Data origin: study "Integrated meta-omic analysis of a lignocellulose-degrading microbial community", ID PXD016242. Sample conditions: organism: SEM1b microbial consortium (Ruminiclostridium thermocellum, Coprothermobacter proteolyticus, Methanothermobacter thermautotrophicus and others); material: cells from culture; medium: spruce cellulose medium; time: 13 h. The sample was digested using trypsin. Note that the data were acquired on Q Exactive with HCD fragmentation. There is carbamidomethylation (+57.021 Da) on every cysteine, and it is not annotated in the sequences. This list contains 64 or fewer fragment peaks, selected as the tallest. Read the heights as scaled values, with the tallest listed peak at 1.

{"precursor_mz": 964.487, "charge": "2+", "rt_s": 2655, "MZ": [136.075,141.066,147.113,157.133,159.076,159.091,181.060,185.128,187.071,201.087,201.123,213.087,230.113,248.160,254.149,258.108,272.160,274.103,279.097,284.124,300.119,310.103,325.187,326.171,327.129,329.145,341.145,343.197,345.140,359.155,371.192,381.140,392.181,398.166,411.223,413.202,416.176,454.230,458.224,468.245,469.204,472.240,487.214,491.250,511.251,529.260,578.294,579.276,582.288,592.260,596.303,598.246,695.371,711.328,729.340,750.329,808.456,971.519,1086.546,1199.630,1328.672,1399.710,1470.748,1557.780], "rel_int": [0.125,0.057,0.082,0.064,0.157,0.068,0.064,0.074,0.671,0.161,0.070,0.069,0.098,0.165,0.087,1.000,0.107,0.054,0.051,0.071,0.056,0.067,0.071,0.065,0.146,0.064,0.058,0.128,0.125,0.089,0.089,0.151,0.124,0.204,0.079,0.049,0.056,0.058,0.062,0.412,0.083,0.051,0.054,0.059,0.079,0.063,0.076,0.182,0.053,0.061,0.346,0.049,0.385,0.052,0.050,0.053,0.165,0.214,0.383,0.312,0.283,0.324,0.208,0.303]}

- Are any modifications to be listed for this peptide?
  No reportable modification.

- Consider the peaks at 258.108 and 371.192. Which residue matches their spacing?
  gap=113.084; residue=leucine or isoleucine (L/I); residue mass=113.084

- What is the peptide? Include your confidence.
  {"GEALSAAEIDYIVQGYTK": "99%"}

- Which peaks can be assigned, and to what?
  136.075 immonium Y
147.113 y(1)
157.133 AL-28 internal
159.076 a(2)
185.128 AL internal
187.071 b(2)
201.087 EA internal
201.123 LS internal
230.113 a(3)
248.160 y(2)
254.149 ALS-18 internal
258.108 b(3)
272.160 ALS internal
279.097 DY internal
343.197 a(4)
359.155 SAAE internal
371.192 b(4)
392.181 IDY internal
411.223 y(3)
458.224 b(5)
468.245 y(4)
491.250 DYIV internal
511.251 b(6)-18
529.260 b(6)
578.294 y(5)-18
579.276 y(5)-17
582.288 b(7)-18
596.303 y(5)
695.371 y(6)
711.328 b(8)-18
729.340 b(8)
808.456 y(7)
971.519 y(8)
1086.546 y(9)
1199.630 y(10)
1328.672 y(11)
1399.710 y(12)
1470.748 y(13)
1557.780 y(14)

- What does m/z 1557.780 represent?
  m/z 1557.780 represents y(14), namely the last 14 residues (SAAEIDYIVQGYTK), charge 1+.

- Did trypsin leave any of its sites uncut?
  None.

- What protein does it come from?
  Pyrimidine-nucleoside phosphorylase (Cthe_0678, A3DD84, Acetivibrio thermocellus), residues 13 to 30.

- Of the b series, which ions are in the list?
  b2, b3, b4, b5, b6 and b8.